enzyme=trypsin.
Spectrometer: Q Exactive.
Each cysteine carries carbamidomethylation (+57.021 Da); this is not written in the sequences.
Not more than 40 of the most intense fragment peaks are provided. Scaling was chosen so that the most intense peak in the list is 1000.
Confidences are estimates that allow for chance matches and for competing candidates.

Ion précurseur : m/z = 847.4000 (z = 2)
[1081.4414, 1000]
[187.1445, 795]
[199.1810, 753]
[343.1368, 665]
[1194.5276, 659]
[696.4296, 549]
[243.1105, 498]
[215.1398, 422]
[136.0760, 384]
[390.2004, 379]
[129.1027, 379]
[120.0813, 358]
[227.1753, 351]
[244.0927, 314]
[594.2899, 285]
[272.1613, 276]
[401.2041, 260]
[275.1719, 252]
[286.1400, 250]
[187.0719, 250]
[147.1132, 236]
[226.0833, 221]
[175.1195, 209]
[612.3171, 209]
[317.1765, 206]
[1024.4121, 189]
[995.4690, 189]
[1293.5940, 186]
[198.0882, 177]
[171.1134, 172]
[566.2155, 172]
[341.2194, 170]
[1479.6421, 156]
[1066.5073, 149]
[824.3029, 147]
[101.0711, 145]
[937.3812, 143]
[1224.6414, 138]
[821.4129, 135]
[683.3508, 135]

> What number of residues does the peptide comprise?
15 amino acid residues.

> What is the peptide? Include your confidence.
TLGEVLGSIEEACCR - 0.99

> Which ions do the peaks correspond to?
175.1195 = y1, 566.2155 = y4, 824.3029 = y6, 937.3812 = y7, 1024.4121 = y8, 1081.4414 = y9, 1194.5276 = y10, 1293.5940 = y11, 1479.6421 = y13, 215.1398 = b2, 272.1613 = b3, 401.2041 = b4, 187.1445 = a2, 286.1400 = int. GEV

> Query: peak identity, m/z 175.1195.
m/z: 175.1195 | Ion: y1 | Description: the last residue (R), charge 1+

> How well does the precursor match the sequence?
By calculation the m/z is 847.3978, which means an error of +2.6 ppm.